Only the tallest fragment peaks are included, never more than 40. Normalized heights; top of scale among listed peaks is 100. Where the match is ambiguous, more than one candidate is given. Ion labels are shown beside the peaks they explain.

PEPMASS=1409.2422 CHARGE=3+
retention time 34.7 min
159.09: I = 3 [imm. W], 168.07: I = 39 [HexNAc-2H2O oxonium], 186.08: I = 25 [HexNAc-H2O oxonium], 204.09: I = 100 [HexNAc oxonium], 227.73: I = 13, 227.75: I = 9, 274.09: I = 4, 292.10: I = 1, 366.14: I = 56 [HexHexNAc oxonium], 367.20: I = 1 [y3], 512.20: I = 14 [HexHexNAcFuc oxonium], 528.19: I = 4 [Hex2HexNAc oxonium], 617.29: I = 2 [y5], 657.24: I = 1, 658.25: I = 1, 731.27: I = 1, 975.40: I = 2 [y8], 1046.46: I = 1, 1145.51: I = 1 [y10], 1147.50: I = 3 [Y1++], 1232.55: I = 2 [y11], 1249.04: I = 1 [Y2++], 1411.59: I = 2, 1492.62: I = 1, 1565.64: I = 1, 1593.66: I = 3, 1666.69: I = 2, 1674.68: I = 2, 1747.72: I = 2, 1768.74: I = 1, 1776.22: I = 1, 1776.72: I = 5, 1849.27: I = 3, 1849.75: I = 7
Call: LDWLGNC(+57.02)SGLNDESYGYK plus an N-glycan near 2134 Da; its composition is open, taking the precursor as the M+1 isotope peak
Confidence: fairly confident, 90%
Neutral mass: 4224.705 Da

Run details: The protease used was trypsin. Note that fragmentation was by HCD.